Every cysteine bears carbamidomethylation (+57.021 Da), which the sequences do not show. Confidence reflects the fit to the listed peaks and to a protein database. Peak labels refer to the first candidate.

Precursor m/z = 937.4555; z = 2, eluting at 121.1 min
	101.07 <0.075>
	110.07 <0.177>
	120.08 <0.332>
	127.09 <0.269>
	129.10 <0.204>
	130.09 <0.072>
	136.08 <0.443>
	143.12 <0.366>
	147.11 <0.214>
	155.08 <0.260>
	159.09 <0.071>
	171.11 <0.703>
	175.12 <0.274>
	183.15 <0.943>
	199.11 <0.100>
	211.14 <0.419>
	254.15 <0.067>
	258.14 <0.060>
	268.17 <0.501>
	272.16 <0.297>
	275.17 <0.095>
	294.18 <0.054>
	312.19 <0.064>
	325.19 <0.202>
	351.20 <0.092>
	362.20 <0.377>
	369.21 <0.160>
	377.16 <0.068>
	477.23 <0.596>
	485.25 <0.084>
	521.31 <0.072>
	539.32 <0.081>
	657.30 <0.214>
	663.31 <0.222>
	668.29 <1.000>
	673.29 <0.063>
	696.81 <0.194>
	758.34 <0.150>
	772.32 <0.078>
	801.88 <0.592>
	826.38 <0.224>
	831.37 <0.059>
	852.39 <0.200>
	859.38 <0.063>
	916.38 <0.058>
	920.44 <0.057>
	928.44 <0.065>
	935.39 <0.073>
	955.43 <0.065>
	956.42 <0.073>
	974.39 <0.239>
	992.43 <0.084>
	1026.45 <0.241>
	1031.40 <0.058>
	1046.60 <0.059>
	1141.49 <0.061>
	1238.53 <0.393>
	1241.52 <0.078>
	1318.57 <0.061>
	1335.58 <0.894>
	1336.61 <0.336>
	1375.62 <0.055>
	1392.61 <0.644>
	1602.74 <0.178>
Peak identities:
y1: 147.11
y2: 275.17
y3: 362.20
y4: 477.23
y5: 663.31
y6: 826.38
y7: 955.43
y8: 1026.45
y9: 1141.49
y10: 1238.53
y11: 1335.58
y11^2: 668.29
y12: 1392.61
y12^2: 696.81
y14: 1602.74
y14^2: 801.88
y15^2: 852.39
b2: 171.11
b3: 272.16
b4: 369.21
b6: 539.32
y1-H2O: 129.10
y1-NH3: 130.09
y2-NH3: 258.14
y11-NH3: 1318.57
b3-H2O: 254.15
b4-H2O: 351.20
b6-H2O: 521.31
a2: 143.12
prec-H2O^2: 928.44
GP-CO internal: 127.09
GP internal: 155.08
PL-CO internal: 183.15
TP internal: 199.11
PL internal: 211.14
PLG internal: 268.17
TPL-H2O internal: 294.18
TPL internal: 312.19
PPDAEY internal: 673.29
imm(Q): 101.07
imm(Y): 136.08
imm(W): 159.09
Likeliest peptide: AVTPLGPPDAEYWN[Deamidated]SQK
Probability correct: 0.99
Competing matches: none
Elemental formula: C85H124N20O28 | Precursor error: +3.8 ppm | Backbone bonds with an ion: 15 of 16 | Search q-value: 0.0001 | Protein: HLA class II histocompatibility antigen, DQ beta 1 chain (HLA-DQB1, P01920) | Protein positions: 81-97 | Observed mass: 1872.896 Da

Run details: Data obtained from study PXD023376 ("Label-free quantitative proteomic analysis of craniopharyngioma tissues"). Species: Homo sapiens. Recorded for this sample: material: tumor tissue; clinical group: papillary craniopharyngioma. enzyme=trypsin. The spectra come from Q Exactive Plus, and fragmentation was by HCD.